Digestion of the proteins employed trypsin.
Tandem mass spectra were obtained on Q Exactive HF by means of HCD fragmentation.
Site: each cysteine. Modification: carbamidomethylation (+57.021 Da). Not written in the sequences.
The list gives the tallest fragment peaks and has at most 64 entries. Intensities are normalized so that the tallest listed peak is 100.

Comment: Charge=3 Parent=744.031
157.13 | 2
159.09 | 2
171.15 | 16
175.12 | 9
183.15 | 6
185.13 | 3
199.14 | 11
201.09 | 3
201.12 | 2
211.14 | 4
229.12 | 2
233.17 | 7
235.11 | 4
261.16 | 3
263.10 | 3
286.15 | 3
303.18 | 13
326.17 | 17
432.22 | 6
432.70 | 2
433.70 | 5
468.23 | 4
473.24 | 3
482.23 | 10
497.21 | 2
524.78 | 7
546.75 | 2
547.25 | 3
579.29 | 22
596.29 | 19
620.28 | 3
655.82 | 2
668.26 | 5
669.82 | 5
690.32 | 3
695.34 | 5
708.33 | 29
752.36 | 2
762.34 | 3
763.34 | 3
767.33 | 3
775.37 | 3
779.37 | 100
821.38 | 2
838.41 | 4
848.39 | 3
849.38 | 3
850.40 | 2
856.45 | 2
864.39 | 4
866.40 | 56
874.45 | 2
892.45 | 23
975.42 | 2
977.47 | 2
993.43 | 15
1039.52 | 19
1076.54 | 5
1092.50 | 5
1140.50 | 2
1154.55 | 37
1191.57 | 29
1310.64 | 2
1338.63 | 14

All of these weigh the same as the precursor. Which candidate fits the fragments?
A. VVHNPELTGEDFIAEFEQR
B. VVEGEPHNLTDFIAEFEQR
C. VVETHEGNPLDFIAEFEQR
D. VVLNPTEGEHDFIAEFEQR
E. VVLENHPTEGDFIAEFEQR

C, sequence VVETHEGNPLDFIAEFEQR.

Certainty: 99%
Marked peaks: 175.12 (y1) | 303.18 (y2) | 432.22 (y3) | 579.29 (y4) | 708.33 (y5) | 779.37 (y6) | 892.45 (y7) | 1039.52 (y8) | 1154.55 (y9) | 199.14 (b2) | 695.34 (b6) | 752.36 (b7) | 866.40 (b8) | 433.70 (b8(2+)) | 482.23 (b9(2+)) | 1076.54 (b10) | 1191.57 (b11) | 596.29 (b11(2+)) | 1338.63 (b12) | 669.82 (b12(2+)) | 286.15 (y2-NH3) | 690.32 (y5-H2O) | 762.34 (y6-NH3) | 848.39 (b8-H2O) | 849.38 (b8-NH3) | 171.15 (a2) | 838.41 (a8) | 1310.64 (a12) | 157.13 (int(IA-CO)) | 183.15 (int(PL-CO)) | 185.13 (int(IA)) | 201.09 (int(AE)) | 201.12 (int(VE-CO)) | 211.14 (int(PL)) | 229.12 (int(VE)) | 233.17 (int(FI-CO)) | 235.11 (int(DF-CO)) | 261.16 (int(FI)) | 263.10 (int(DF)) | 326.17 (int(PLD)) | 473.24 (int(PLDF))